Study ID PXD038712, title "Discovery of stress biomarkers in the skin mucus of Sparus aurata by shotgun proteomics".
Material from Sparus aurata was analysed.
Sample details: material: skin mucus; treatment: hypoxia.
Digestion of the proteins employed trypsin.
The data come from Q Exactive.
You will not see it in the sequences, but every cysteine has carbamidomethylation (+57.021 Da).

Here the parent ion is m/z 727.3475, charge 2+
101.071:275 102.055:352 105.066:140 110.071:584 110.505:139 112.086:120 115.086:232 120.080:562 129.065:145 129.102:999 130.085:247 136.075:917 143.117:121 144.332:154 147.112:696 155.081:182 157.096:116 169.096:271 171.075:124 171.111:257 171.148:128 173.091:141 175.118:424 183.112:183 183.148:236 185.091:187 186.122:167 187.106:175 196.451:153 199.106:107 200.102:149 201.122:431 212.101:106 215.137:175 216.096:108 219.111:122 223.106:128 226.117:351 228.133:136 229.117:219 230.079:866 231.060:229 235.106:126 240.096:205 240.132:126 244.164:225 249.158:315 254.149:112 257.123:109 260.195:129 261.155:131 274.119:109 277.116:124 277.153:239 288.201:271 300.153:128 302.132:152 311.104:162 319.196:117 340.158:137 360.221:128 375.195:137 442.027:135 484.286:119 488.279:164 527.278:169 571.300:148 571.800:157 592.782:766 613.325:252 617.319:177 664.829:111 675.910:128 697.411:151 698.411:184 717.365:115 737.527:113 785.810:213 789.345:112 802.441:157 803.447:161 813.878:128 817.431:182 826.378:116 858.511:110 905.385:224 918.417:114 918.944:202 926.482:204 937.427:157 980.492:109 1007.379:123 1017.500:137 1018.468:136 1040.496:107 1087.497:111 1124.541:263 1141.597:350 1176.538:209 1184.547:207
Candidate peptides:
1) DDVGSYTVEINNK: firm
Elemental formula: C61H96N16O25 | Calculated monoisotopic mass: 1452.6733 Da | Mass error: +4.9 ppm | Matched intensity: 22% | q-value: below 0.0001 | Measured neutral mass: 1452.680 Da
Fragment matches: {"E immonium": 102.055, "y1-H2O+": 129.102, "y1-NH3+": 130.085, "Y immonium": 136.075, "y1+": 147.112, "b2+": 231.060, "y2+": 261.155, "a3+": 302.132, "y3+": 375.195, "y4+": 488.279, "y5+": 617.319, "y7+": 817.431, "y8+": 980.492, "y10+": 1124.541}